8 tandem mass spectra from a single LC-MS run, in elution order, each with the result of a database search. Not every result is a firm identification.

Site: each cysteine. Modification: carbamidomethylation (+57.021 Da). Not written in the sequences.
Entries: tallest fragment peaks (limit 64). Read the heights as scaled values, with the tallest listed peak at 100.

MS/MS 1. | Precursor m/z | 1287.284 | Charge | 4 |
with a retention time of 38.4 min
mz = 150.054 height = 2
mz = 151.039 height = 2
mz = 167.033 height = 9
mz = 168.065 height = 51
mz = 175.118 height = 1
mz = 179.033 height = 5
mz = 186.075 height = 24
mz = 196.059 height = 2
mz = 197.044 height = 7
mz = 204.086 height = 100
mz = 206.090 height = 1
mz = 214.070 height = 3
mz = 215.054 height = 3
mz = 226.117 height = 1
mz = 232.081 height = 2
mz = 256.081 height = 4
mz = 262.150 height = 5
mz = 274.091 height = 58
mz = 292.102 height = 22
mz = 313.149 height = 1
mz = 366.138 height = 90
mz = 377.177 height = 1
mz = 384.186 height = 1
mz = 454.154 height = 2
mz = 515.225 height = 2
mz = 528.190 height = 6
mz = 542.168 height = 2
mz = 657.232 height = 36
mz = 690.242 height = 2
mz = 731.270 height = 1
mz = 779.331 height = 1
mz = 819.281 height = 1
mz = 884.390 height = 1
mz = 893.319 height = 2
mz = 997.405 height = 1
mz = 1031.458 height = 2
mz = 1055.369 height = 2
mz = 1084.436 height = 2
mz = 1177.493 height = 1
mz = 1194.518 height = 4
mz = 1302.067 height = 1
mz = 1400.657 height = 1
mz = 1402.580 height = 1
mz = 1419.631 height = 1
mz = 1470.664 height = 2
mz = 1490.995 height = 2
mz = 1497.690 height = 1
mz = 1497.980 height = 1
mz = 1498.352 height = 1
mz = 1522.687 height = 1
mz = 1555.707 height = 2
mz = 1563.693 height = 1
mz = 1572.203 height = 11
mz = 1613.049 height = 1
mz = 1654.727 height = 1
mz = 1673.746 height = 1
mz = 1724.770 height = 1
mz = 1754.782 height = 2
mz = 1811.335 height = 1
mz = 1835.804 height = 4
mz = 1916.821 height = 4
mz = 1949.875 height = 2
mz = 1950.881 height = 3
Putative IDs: {"MPSQAPTGNFYPQPLLN(+2204.77)SSMCLEDSR picked at isotope +1": "90%"}
Elemental formula: C209H330N40O103S3; Share of listed intensity explained: 86%; Order taken from the database: M1-A5, P6-N9, P12-Q13, P14-N17, S19-M20, C21-E23
Peaks accounted for:
- oxonium HexNAc, 204.086
- oxonium HexHexNAc, 366.138
- oxonium NeuAc-H2O, 274.091
- oxonium HexNAc-2H2O, 168.065
- oxonium HexHexNAcNeuAc, 657.232
- oxonium HexNAc-H2O, 186.075
- oxonium NeuAc, 292.102
- Y1(2+), 1572.203
- oxonium Hex2HexNAc, 528.190
- y2, 262.150
- Y5(2+), 1916.821
- Y4(2+), 1835.804
- b11, 1194.518
- Y3(2+), 1754.782
- Y0(2+), 1470.664
- b5, 515.225
- y9, 1084.436
- b10, 1031.458
- int. PSQA, 384.186
- Y2(2+), 1673.746
- y6, 779.331
- b13, 1419.631
- b11-NH3, 1177.493
- int. PQ, 226.117
- y1, 175.118
- y3, 377.177
- int. PSQ, 313.149
- b9, 884.390
- y8, 997.405

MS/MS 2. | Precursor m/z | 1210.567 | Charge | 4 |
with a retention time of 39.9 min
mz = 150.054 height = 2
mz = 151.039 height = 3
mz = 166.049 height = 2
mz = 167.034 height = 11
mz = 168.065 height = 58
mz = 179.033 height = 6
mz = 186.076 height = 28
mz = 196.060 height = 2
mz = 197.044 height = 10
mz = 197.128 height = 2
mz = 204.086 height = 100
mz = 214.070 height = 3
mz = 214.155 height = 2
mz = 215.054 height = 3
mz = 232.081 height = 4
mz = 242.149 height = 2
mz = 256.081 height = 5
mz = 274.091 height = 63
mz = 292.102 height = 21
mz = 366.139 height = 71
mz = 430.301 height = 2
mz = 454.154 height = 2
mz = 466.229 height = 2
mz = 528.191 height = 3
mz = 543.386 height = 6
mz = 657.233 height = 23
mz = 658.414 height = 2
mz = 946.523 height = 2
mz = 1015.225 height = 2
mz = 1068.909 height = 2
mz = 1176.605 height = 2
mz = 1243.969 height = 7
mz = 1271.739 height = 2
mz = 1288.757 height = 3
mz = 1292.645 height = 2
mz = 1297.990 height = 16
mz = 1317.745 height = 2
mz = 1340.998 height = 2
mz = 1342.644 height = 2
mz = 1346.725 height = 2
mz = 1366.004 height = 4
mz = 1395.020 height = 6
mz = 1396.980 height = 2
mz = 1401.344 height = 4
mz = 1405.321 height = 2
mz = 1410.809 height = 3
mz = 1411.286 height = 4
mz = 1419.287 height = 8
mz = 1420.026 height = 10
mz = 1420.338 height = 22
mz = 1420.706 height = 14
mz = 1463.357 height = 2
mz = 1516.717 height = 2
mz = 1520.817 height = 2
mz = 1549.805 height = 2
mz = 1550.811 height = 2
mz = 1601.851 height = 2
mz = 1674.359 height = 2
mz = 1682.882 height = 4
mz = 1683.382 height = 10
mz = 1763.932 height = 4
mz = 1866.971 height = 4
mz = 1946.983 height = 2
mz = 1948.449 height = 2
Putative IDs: {"QLVEIEKVVLHPN(+2204.77)YSQVDIGLIK": "90%"}
Elemental formula: C205H336N36O96; Share of listed intensity explained: 70%; Order taken from the database: Q1-L2, V3-H11, P12-V17, G20-K23
Peaks accounted for:
- oxonium HexNAc, 204.086
- oxonium HexHexNAc, 366.139
- oxonium NeuAc-H2O, 274.091
- oxonium HexNAc-2H2O, 168.065
- oxonium HexNAc-H2O, 186.076
- oxonium HexHexNAcNeuAc, 657.233
- oxonium NeuAc, 292.102
- Y4(2+) 13C, 1683.382
- Y1(2+), 1419.287
- y5, 543.386
- Y4(2+), 1682.882
- b11, 1288.757
- oxonium Hex2HexNAc, 528.191
- Y1(3+), 946.523
- b11-NH3, 1271.739
- a2, 214.155
- y4, 430.301
- b2, 242.149
- Y0(2+), 1317.745
- y12, 1346.725
- Y3(2+), 1601.851
- y6, 658.414
- Y2(2+), 1520.817

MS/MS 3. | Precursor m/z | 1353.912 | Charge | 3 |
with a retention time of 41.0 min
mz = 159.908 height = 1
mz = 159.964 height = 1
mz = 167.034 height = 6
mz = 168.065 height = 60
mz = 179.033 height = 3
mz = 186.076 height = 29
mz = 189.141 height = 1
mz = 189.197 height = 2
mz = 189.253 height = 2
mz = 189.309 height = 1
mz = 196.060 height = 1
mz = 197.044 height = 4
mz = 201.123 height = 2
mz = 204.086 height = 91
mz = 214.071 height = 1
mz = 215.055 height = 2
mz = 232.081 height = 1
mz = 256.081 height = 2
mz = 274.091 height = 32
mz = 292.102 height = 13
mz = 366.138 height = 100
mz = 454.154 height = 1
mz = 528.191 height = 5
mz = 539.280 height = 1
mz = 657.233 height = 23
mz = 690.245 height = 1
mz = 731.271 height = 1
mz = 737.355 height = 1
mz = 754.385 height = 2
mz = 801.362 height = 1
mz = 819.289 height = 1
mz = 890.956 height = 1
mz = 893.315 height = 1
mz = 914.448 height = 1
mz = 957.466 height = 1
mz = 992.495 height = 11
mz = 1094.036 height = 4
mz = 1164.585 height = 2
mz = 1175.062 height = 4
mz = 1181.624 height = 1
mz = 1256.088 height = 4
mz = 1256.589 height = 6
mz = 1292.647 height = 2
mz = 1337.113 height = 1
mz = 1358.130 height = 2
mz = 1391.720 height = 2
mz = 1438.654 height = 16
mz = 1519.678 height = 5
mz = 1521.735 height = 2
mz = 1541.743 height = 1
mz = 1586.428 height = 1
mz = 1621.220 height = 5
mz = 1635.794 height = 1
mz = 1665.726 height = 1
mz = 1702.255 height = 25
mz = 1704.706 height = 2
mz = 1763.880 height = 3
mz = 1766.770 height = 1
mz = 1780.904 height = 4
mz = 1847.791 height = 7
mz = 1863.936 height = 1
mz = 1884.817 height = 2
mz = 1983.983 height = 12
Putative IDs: {"DLQSLEDILHQVEN(+2278.81)K": "90%"}
Elemental formula: C163H267N27O91; Share of listed intensity explained: 79%; Order taken from the database: D1-D7, E13-K15
Peaks accounted for:
- oxonium HexHexNAc, 366.138
- oxonium HexNAc, 204.086
- oxonium HexNAc-2H2O, 168.065
- oxonium NeuAc-H2O, 274.091
- oxonium HexNAc-H2O, 186.076
- oxonium HexHexNAcNeuAc, 657.233
- oxonium NeuAc, 292.102
- Y1, 1983.983
- Y1(2+), 992.495
- Y4(2+) 13C, 1256.589
- oxonium Hex2HexNAc, 528.191
- Y2(2+), 1094.036
- Y0, 1780.904
- Y3(2+), 1175.062
- Y4(2+), 1256.088
- b11, 1292.647
- a2, 201.123
- b10, 1164.585
- y6, 754.385
- b12, 1391.720
- b8, 914.448
- Y0(2+), 890.956
- b7, 801.362
- Y5(2+), 1337.113
- y6-NH3, 737.355
- b5-H2O, 539.280

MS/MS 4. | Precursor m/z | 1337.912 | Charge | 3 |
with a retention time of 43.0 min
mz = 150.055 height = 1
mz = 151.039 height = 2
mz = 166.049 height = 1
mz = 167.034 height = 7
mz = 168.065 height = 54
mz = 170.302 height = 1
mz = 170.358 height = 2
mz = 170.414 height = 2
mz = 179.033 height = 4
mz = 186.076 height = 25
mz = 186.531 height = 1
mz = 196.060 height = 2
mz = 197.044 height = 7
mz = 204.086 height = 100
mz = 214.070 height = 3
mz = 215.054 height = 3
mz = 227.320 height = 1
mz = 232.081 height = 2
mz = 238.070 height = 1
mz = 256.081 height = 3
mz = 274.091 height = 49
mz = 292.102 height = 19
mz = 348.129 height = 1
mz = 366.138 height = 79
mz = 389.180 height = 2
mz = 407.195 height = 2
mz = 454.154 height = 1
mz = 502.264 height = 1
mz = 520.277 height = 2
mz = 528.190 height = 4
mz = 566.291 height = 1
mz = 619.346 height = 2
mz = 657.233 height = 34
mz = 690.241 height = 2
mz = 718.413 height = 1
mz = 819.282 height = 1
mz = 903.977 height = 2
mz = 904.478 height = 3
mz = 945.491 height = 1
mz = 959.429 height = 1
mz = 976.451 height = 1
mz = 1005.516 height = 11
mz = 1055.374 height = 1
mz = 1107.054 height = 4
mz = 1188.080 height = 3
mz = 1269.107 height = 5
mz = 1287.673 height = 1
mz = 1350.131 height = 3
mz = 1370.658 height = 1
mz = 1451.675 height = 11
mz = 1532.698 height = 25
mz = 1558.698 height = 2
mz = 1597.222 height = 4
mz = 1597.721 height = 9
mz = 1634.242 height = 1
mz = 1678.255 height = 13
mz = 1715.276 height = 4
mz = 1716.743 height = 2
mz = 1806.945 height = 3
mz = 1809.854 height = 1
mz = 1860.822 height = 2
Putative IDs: {"LPYQGN(+2204.77)ATMLVVLMEK": "90%"}
Elemental formula: C165H271N25O84S2; Share of listed intensity explained: 76%; Order taken from the database: L1-Q4, G5-M9, M14-K16
Peaks accounted for:
- oxonium HexNAc, 204.086
- oxonium HexHexNAc, 366.138
- oxonium HexNAc-2H2O, 168.065
- oxonium NeuAc-H2O, 274.091
- oxonium HexHexNAcNeuAc, 657.233
- oxonium HexNAc-H2O, 186.076
- oxonium NeuAc, 292.102
- Y1(2+), 1005.516
- Y4(2+), 1269.107
- oxonium Hex2HexNAc, 528.190
- Y2(2+), 1107.054
- Y5(2+), 1350.131
- Y0, 1806.945
- Y0(2+) 13C, 904.478
- Y3(2+), 1188.080
- y5, 619.346
- y4, 520.277
- Y0(2+), 903.977
- y3-H2O, 389.180
- y3, 407.195
- y6, 718.413
- b4, 502.264
- b9-NH3, 959.429
- b9, 976.451
- b12, 1287.673

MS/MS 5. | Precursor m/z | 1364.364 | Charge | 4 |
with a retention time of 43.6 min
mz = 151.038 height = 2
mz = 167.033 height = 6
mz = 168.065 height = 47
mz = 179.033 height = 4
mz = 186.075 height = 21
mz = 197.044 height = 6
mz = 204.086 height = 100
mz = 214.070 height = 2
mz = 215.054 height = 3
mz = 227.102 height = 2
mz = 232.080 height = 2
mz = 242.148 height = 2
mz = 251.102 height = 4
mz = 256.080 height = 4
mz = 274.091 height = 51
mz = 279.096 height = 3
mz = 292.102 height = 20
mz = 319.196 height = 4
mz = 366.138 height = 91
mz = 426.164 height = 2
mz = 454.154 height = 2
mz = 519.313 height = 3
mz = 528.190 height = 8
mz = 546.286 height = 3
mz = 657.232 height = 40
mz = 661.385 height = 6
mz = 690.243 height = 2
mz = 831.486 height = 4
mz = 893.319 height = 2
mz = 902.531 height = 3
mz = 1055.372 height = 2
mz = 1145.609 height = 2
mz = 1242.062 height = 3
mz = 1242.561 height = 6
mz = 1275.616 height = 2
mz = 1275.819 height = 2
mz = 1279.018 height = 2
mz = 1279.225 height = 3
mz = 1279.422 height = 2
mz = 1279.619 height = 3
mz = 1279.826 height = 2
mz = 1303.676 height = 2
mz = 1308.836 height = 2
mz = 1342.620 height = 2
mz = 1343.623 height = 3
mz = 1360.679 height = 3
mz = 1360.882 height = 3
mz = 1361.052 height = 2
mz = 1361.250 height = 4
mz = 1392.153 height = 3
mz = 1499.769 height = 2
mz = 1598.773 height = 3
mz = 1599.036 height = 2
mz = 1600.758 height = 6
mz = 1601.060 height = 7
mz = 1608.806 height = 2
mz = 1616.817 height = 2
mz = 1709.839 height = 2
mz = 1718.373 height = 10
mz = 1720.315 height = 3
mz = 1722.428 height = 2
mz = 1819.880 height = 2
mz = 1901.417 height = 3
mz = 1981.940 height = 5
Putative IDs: {"IQSPLFTLDANADIGNGTTSANEAGIAASITAK carrying about 2222 Da of N-glycan of unsettled composition": "90%"}
Peaks accounted for:
- oxonium HexNAc, 204.086
- oxonium HexHexNAc, 366.138
- oxonium NeuAc-H2O, 274.091
- oxonium HexNAc-2H2O, 168.065
- oxonium HexHexNAcNeuAc, 657.232
- oxonium HexNAc-H2O, 186.075
- oxonium NeuAc, 292.102
- oxonium Hex2HexNAc, 528.190
- y7, 661.385
- Y4(2+), 1981.940
- y3, 319.196
- y9, 831.486
- y5, 519.313
- y10, 902.531
- Y0(2+), 1616.817
- b2, 242.148
- y14, 1303.676
- b14, 1499.769
- Y2(2+), 1819.880
- y12, 1145.609
- b17-H2O, 1709.839

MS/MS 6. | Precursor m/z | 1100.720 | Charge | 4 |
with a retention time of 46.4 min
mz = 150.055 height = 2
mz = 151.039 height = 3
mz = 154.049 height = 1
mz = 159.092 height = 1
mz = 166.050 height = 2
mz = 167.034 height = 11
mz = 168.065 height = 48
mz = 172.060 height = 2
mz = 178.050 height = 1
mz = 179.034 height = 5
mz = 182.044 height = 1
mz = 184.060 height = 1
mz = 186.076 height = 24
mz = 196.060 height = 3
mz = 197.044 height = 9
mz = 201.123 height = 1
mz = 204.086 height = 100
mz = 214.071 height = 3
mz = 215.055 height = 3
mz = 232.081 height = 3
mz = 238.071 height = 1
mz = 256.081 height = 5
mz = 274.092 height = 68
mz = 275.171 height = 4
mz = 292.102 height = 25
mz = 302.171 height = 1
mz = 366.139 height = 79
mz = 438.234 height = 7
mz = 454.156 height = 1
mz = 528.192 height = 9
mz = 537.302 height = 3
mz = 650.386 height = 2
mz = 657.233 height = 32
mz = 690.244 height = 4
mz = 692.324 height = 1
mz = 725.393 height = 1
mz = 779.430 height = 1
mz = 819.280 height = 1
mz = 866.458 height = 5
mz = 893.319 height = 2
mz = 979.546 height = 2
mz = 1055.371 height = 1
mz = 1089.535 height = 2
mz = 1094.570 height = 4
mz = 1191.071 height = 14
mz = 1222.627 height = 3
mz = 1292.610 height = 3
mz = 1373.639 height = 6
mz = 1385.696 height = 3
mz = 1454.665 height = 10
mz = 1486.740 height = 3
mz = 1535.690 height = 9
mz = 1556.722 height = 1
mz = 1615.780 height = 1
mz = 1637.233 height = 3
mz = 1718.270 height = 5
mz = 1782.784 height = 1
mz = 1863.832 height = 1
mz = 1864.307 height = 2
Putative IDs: {"SLTFNETYQDISELVYGAK with an N-glycan of about 2222 Da, composition not settled": "90%"}
Peaks accounted for:
- oxonium HexNAc, 204.086
- oxonium HexHexNAc, 366.139
- oxonium NeuAc-H2O, 274.092
- oxonium HexNAc-2H2O, 168.065
- oxonium HexHexNAcNeuAc, 657.233
- oxonium NeuAc, 292.102
- oxonium HexNAc-H2O, 186.076
- Y1(2+), 1191.071
- Y4(2+), 1454.665
- Y5(2+), 1535.690
- oxonium Hex2HexNAc, 528.192
- y4, 438.234
- Y3(2+), 1373.639
- y8, 866.458
- y3, 275.171
- y10, 1094.570
- y11, 1222.627
- Y2(2+), 1292.610
- y5, 537.302
- y13, 1486.740
- y12, 1385.696
- Y0(2+), 1089.535
- y9, 979.546
- y6, 650.386
- y7, 779.430
- b6, 692.324
- y14, 1615.780
- b2, 201.123
- b3, 302.171

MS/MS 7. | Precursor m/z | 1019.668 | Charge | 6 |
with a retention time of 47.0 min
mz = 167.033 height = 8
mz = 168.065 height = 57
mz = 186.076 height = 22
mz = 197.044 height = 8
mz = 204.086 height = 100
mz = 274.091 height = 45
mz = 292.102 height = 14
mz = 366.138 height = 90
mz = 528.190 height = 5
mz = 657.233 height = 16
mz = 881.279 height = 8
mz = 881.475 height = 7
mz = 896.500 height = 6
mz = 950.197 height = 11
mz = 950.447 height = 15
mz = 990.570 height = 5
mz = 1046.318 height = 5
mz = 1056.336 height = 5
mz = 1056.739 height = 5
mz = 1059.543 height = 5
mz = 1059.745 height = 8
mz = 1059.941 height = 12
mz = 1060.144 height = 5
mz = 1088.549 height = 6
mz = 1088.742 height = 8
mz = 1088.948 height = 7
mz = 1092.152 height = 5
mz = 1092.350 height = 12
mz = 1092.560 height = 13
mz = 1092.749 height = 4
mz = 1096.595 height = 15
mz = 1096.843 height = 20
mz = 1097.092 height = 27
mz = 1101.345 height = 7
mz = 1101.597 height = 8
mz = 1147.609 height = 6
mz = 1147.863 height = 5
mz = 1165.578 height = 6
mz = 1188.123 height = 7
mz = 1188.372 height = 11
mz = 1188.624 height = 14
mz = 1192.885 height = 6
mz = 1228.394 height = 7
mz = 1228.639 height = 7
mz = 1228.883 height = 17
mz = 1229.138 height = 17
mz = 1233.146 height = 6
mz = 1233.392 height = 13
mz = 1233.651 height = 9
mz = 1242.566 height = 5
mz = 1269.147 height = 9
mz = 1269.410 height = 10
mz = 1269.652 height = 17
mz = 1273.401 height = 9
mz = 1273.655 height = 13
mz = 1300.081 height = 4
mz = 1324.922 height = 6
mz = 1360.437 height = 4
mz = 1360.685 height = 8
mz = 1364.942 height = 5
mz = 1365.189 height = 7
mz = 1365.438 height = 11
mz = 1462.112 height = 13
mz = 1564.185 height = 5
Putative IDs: no peptide assigned

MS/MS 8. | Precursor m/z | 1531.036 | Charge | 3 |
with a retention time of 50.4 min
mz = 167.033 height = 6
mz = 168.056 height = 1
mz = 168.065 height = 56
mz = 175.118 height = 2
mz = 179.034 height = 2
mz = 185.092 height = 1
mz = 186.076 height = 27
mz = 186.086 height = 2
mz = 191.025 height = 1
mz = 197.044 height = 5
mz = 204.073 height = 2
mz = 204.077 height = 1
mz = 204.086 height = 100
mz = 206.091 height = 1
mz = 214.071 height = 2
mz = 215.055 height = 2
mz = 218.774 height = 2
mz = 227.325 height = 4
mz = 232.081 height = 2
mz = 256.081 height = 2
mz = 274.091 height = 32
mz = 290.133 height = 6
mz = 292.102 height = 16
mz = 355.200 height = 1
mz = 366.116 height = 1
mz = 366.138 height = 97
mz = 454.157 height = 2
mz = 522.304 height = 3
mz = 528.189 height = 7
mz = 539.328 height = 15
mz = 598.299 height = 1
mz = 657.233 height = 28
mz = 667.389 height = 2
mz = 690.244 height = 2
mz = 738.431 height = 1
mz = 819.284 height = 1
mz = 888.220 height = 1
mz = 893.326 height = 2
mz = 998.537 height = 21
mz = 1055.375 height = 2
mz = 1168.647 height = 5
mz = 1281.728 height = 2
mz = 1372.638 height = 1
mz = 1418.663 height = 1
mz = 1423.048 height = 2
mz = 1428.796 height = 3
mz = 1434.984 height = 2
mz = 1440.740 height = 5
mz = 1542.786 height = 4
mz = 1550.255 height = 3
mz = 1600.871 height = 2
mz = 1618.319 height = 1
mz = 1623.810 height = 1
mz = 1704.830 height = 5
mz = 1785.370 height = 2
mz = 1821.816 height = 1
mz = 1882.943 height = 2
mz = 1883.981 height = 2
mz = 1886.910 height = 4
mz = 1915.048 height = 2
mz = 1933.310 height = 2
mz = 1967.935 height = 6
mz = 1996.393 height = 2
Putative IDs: {"GMN(+1913.68)LTVFGGTVTAFLGIPYAQPPLGR": "90%"}
Elemental formula: C197H312N36O86S; Share of listed intensity explained: 82%; Order taken from the database: G1-F7, G8-V11, T12-A13, G16-I17, P18-Y19, P22-G25
Peaks accounted for:
- oxonium HexNAc, 204.086
- oxonium HexHexNAc, 366.138
- oxonium HexNAc-2H2O, 168.065
- oxonium NeuAc-H2O, 274.091
- oxonium HexHexNAcNeuAc, 657.233
- oxonium HexNAc-H2O, 186.076
- y9, 998.537
- oxonium NeuAc, 292.102
- y5, 539.328
- oxonium Hex2HexNAc, 528.189
- Y1(2+), 1440.740
- y11, 1168.647
- y13, 1428.796
- y5-NH3, 522.304
- Y5(2+), 1785.370
- y15, 1600.871
- y1, 175.118
- y6, 667.389
- y19, 1915.048
- y12, 1281.728
- y7, 738.431
- b6-H2O, 598.299

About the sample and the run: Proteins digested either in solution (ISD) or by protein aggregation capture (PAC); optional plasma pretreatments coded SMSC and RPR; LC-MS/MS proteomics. Peptides were generated by digestion with trypsin. Peptide fragmentation: HCD.